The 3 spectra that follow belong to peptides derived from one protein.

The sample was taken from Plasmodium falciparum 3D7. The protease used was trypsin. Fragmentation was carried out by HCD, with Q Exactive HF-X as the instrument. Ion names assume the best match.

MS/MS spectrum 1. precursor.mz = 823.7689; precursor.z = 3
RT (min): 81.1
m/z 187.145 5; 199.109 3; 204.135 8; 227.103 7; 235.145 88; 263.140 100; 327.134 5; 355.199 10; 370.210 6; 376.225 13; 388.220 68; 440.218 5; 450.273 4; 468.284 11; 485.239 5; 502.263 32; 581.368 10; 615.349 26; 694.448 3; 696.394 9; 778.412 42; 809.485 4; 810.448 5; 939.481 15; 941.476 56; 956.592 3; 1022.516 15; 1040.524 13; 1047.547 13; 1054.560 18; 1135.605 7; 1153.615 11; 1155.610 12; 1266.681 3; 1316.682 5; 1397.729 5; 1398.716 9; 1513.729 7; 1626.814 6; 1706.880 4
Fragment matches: 204.14 y2+, 388.22 y4+, 502.26 y5+, 615.35 y6+, 778.41 y7+, 941.48 y8+, 1054.56 y9+, 1155.61 y10+, 1513.73 y13+, 1626.81 y14+, 1047.55 y18++, 1153.62 y20++, 263.14 b2+, 376.23 b3+, 956.59 b8+, 370.21 y4-H2O+, 485.24 y5-NH3+, 1397.73 b12-H2O+, 235.15 a2+, 199.11 int PE-CO, 227.10 int PE, 327.13 int YY, 355.20 int PEK, 440.22 int LYY, 468.28 int IPEK, 581.37 int PEKLL, 696.39 int PEKLLD
Top hit: YVIPEKLLDNETLYYLNPSGK
Reliability: 0.99
Also possible: -

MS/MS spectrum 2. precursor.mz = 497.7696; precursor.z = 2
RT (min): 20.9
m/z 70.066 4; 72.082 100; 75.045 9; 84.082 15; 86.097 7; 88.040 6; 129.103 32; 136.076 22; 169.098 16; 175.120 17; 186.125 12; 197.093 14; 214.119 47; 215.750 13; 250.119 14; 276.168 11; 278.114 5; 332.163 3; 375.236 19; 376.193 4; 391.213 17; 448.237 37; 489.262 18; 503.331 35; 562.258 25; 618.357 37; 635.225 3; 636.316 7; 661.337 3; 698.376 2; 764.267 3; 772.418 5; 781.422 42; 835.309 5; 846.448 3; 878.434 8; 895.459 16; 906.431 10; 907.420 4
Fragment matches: 175.12 y1+, 276.17 y2+, 375.24 y3+, 503.33 y4+, 618.36 y5+, 781.42 y6+, 391.21 y6++, 895.46 y7+, 448.24 y7++, 214.12 b2+, 878.43 y7-NH3+, 197.09 b2-NH3+, 186.13 a2+, 489.26 parent-NH3++, 250.12 int NY-CO, 278.11 int NY, 72.08 imm. V, 84.08 imm. K-NH3, 88.04 imm. D, 136.08 imm. Y
Top hit: VNYDKVTR
Reliability: 0.99
Also possible: -

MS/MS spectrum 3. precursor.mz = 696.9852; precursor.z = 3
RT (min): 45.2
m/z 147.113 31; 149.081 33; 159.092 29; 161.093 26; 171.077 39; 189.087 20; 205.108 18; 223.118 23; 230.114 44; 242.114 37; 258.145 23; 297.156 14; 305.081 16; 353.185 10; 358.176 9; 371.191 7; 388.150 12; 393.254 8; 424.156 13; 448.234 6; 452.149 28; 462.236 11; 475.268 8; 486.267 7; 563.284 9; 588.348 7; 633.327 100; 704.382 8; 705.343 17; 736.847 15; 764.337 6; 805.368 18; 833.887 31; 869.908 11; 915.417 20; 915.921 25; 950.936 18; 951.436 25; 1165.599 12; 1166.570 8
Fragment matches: 147.11 y1+, 462.24 y3+, 563.28 y4+, 736.85 y12++, 805.37 y13++, 833.89 y14++, 915.42 y15++, 950.94 y16++, 189.09 b2+, 764.34 b7+, 258.15 y2-H2O+, 171.08 b2-H2O+, 242.11 b3-H2O+, 161.09 a2+, 159.09 imm. W, 915.92 y15++ isotope, 951.44 y16++ isotope
Top hit: TSAYGHFGREGDTFTWEK
Reliability: 0.99
Also possible: -

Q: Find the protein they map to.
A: S-adenosylmethionine synthase (PF3D7_0922200, Q7K6A4).

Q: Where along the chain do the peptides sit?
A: VNYDKVTR (70-77), YVIPEKLLDNETLYYLNPSGK (225-245), TSAYGHFGREGDTFTWEK (372-389).

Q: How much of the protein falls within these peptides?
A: Residues covered: 47; residues in the protein: 402; coverage: 12%.